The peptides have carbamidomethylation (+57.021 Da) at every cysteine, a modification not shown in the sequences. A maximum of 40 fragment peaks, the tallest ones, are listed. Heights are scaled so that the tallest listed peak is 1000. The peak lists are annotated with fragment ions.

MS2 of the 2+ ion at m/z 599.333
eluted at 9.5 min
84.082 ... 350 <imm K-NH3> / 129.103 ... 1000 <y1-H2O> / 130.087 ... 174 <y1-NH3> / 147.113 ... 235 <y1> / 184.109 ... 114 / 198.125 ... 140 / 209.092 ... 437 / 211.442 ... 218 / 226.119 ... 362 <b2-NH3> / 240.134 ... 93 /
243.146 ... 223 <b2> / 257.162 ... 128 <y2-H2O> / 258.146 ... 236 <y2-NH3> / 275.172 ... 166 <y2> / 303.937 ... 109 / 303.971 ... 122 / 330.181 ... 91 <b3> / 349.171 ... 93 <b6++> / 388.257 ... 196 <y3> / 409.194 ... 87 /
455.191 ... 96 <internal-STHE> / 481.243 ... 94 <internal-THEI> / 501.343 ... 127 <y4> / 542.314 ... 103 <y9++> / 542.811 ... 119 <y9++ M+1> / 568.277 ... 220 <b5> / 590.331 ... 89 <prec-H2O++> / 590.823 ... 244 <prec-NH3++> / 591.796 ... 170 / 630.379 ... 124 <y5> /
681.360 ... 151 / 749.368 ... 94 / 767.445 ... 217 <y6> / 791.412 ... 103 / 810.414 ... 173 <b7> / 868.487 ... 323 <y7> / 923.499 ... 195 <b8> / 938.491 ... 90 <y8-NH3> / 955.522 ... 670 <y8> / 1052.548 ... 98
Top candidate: NKSTHEILQK
Match probability: 99%
Modified residues: none; Molecular formula: C51H88N16O17; Cleavages seen: 9 of 9; Organism: Mus musculus; Precursor neutral mass: 1196.651 Da; Residues whose order the peaks leave open: none

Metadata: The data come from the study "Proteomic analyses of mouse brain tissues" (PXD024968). The sample derives from Mus musculus. The digest was prepared with trypsin. Instrument: Q Exactive HF (fragmentation by HCD).